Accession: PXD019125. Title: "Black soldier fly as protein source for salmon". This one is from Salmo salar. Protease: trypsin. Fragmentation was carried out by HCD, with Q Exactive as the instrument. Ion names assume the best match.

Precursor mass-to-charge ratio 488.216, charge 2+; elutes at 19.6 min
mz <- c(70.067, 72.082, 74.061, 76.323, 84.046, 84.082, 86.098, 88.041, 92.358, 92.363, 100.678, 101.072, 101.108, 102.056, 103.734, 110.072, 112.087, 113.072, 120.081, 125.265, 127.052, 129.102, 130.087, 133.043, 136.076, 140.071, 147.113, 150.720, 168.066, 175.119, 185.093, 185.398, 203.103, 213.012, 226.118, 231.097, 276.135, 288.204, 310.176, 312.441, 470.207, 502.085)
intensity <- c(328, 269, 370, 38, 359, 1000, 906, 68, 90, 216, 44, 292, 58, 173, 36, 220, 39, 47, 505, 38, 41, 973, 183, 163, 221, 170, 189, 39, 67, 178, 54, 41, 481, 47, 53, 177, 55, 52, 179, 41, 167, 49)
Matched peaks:
ion	m/z
y1	147.113
y2	310.176
y3	470.207
b2	231.097
y1-H2O	129.102
y1-NH3	130.087
a1	74.061
a2	203.103
imm. E-H2O	84.046
imm. K-NH3	84.082
imm. Q	101.072
imm. K	101.108
imm. E	102.056
imm. F	120.081
imm. C(cam)	133.043
imm. Y	136.076
Interpretation: TEQFC[Carbamidomethyl]YK [good]
Chemical formula: C43H62N10O14S
Theoretical neutral mass: 974.4168 Da
Explained intensity: 63%
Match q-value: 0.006
Protein's organism: Salmo salar
Order not fixed by the main ion series: T1-E2, Q3-F4